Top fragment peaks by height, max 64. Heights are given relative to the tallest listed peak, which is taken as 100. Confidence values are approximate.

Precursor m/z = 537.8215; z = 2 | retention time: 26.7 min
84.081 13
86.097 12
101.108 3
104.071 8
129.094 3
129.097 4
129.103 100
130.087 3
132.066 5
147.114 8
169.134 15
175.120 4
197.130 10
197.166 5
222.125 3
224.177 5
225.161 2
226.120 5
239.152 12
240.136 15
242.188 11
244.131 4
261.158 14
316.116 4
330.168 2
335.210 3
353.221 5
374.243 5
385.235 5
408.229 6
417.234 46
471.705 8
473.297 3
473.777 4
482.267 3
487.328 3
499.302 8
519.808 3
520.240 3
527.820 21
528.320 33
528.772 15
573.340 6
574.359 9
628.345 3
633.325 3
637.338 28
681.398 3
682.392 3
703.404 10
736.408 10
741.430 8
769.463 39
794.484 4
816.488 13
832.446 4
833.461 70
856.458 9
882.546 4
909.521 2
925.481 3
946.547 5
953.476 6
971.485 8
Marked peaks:
y1	175.120
y5	637.338
y6	736.408
y7	833.461
y7^2	417.234
y8	946.547
y8^2	473.777
b2	242.188
y5-CH4SO	573.340
y7-CH4SO	769.463
y7-CH4SO^2	385.235
y7-H2O^2	408.229
y8-CH4SO	882.546
b2-H2O	224.177
b2-NH3	225.161
a1	101.108
immonium K-NH3	84.081
immonium L/I	86.097
Suggested sequence: KLPVTTM(ox)LR [0.99]
Theoretical neutral mass: 1073.6267 Da
Error: +1.6 ppm
Residues whose order the peaks leave open: T5-L8
Further peaks fit a co-eluting peptide: QKIESLLNK/2 at m/z 536.82, with y1 147.114, y2 261.158, y3 374.243, y4 487.328, y5 574.359, y6 703.404, y7 816.488

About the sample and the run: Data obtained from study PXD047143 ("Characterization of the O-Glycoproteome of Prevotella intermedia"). Material from Prevotella intermedia ATCC 25611 = DSM 20706 was analysed. Cells lysed and fractionated; SDS-PAGE into 12 gel segments, in-gel trypsin digestion; Dionex UHPLC with Orbitrap Fusion Lumos, FAIMS, HCD/CID/ETD/EThcD. Sample details: strain: ATCC 25611. Digestion was done with trypsin. Instrument of acquisition: Orbitrap Fusion Lumos.